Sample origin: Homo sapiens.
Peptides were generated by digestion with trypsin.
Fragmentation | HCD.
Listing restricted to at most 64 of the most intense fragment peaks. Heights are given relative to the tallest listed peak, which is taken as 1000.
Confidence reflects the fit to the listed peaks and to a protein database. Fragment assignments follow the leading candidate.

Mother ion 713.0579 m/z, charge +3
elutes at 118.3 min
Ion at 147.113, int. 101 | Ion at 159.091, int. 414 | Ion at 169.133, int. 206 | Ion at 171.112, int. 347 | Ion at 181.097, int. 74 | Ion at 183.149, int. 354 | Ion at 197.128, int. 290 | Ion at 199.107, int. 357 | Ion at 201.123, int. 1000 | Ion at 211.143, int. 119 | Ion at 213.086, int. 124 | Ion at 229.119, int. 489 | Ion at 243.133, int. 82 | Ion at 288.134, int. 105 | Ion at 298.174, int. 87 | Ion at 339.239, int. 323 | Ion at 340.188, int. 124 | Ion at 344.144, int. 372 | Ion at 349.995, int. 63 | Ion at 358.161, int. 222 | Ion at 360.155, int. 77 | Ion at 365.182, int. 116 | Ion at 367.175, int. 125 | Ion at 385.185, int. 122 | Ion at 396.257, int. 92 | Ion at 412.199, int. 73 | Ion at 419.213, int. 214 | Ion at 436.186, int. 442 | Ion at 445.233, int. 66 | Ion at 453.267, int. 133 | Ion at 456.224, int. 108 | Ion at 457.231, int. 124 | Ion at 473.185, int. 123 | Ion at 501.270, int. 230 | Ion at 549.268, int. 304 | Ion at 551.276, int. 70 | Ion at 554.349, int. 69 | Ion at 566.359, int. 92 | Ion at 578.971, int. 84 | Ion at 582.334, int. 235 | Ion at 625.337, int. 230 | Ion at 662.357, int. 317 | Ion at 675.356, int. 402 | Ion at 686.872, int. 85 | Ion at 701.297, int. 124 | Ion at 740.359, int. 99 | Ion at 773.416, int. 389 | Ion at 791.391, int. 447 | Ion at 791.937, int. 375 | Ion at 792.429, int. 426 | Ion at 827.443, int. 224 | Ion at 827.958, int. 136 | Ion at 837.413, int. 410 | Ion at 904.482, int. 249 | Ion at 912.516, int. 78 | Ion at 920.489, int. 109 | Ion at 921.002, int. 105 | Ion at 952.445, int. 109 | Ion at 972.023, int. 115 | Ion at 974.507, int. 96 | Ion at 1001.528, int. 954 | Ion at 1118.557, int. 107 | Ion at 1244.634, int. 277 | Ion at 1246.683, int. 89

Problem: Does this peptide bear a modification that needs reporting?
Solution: Yes (carbamidomethylation on C16).

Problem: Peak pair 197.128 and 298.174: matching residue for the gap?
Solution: Spacing 101.046 -> threonine (T), residue mass 101.048.

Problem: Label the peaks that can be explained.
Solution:
y_1 +K 147.113
y_3 +C[Carbamidomethyl]E 436.186
y_4 +I 549.268
y_5 +L 662.357
y_6 +E 791.391
y_7 +L 904.482
y_8 +P 1001.528
y_8++ 501.270
y_10 +GW 1244.634
y_11++ +K 686.872
y_13++ +PL 791.937
y_14++ +A 827.443
y_15++ +W 920.489
b_2 +VP 197.128
b_3 +T 298.174
a_2 169.133
internal PLK 339.239
internal PLE 340.188
internal PTW-H2O 367.175
internal PTW 385.185
internal PLKG 396.257
internal PLEL 453.267
internal PTWA 456.224
imm W 159.091

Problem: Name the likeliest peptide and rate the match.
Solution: VPTWAPLKGWPLELIC[Carbamidomethyl]EK
Match probability: 99%

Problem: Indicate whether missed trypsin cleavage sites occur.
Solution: 1 left uncut: after K8.